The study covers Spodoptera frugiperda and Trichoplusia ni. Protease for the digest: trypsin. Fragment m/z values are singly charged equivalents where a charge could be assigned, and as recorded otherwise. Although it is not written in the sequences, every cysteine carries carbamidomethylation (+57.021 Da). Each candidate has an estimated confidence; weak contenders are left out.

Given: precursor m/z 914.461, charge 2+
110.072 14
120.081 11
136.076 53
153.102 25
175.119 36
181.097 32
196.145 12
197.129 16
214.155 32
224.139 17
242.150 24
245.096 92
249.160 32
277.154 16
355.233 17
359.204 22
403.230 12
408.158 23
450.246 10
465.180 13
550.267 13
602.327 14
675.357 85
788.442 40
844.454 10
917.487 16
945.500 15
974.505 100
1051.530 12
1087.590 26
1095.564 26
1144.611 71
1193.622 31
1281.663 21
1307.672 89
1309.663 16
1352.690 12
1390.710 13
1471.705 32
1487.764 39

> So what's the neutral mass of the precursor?
1826.907 Da, i.e. (m/z − 1.00728) × 2.

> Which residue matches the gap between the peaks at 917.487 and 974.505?
The interval measures 57.018 and matches glycine (G), residue mass 57.021.

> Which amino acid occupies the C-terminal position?
R (arginine).

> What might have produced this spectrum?
LYPM(ox)YGLGELPQGFAR
Estimated confidence: 0.95
Not ruled out: none found

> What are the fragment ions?
974.51 is y9, 245.10 is internal PM(ox), 1307.67 is y12, 675.36 is y6, 1144.61 is y11, 136.08 is immonium Y, 788.44 is y7, 1487.76 is y14-CH4SO, 175.12 is y1, 249.16 is a2, 1087.59 is y10, 408.16 is internal YPM(ox), 277.15 is b2, 917.49 is y8, 1390.71 is y13-CH4SO, 465.18 is internal PM(ox)YG, 120.08 is immonium F, 450.25 is y4